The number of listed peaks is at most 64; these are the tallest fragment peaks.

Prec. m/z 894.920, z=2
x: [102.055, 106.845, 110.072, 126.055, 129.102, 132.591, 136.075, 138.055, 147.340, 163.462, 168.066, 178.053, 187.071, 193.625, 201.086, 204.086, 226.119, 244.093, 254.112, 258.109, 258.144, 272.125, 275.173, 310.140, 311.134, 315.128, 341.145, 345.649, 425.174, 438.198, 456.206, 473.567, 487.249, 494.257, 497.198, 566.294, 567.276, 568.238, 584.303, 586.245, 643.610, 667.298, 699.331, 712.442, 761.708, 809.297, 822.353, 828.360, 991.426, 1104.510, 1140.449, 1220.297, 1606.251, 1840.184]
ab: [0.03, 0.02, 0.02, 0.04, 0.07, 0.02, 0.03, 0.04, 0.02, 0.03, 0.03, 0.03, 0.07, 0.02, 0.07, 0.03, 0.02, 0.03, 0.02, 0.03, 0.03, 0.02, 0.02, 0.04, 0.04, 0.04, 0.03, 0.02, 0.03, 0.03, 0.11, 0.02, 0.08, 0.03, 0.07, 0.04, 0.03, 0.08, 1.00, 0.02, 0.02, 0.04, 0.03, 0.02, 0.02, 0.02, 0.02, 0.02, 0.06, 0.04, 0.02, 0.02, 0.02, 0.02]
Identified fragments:
- a(1), 102.055
- y(1)-H2O, 129.102
- immonium Y, 136.075
- internal GE, 187.071
- b(2), 201.086
- internal DQ, 244.093
- b(3)-H2O, 254.112
- internal AGE, 258.109
- y(2)-NH3, 258.144
- b(3), 272.125
- y(2), 275.173
- internal DPP, 310.140
- b(4)-H2O, 311.134
- internal AGEG, 315.128
- internal PDQ, 341.145
- internal PPDQ, 438.198
- y(4), 487.249
- b(6)-H2O, 497.198
- y(5)-H2O, 566.294
- y(5)-NH3, 567.276
- b(7)-H2O, 568.238
- y(5), 584.303
- b(7), 586.245
- b(8)-H2O, 667.298
- y(6), 699.331
- y(7), 828.360
- y(8), 991.426
- y(9), 1104.510
Candidates, best first:
- EAAGEGAVLYEDPPDQK: very high
Modified residues: none
Chemical formula: C77H117N19O30
Theoretical neutral mass: 1787.8214 Da
Matched intensity: 75%
Cleavages seen: 10 of 16
Species: Sus scrofa
Neutral mass: 1787.825 Da
Order not fixed by the main ion series: E1-A2, G4-A7, P14-D15, Q16-K17

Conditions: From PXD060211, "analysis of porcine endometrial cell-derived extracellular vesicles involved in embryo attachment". The sample derives from Sus scrofa domesticus. Sample conditions: strain: primary endometrial cells; material: extracellular vesicles from cell culture medium; medium: DMEM without fetal bovine serum. The protein sample was treated with trypsin for digestion. The peptides were measured on Q Exactive.